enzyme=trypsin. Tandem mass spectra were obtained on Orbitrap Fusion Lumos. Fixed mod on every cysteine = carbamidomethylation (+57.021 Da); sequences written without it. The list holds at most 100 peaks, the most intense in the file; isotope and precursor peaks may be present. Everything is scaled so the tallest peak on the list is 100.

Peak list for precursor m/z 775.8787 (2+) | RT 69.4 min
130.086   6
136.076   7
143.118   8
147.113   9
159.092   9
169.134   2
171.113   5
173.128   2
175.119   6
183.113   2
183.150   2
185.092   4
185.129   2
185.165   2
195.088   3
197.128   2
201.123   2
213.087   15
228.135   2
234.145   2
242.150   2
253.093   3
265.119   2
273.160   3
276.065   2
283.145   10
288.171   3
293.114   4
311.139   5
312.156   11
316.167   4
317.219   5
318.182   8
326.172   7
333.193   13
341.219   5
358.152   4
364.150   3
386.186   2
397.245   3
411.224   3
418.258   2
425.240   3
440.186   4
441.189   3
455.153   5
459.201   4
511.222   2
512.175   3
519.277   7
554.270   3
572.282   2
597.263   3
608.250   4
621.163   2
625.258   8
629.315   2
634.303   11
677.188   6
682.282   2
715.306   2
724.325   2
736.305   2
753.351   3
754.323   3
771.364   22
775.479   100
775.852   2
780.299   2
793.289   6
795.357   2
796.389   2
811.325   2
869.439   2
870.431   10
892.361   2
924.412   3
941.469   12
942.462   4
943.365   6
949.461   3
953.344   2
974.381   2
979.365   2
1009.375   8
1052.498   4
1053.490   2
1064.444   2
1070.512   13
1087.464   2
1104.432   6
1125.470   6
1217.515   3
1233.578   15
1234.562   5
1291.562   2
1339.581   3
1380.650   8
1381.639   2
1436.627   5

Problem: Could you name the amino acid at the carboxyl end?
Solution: K (lysine).

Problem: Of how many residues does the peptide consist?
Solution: Residues: 14.

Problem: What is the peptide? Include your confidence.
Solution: GIFYEAVHDSDGIK
Reliability: firm

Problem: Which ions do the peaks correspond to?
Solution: y7 = 771.36, y11 = 1233.58, y10 = 1070.51, y9 = 941.47, y6 = 634.30, y8 = 870.43, y1 = 147.11, a2 = 143.12, y12 = 1380.65, b3 = 318.18, y5 = 519.28, imm(Y) = 136.08, y1-NH3 = 130.09, HDSD internal = 455.15, b2 = 171.11, y3 = 317.22, y10-H2O = 1052.50, y7-H2O = 753.35, YEA internal = 364.15, b12 = 1291.56, y7++ = 386.19, FYEA internal = 511.22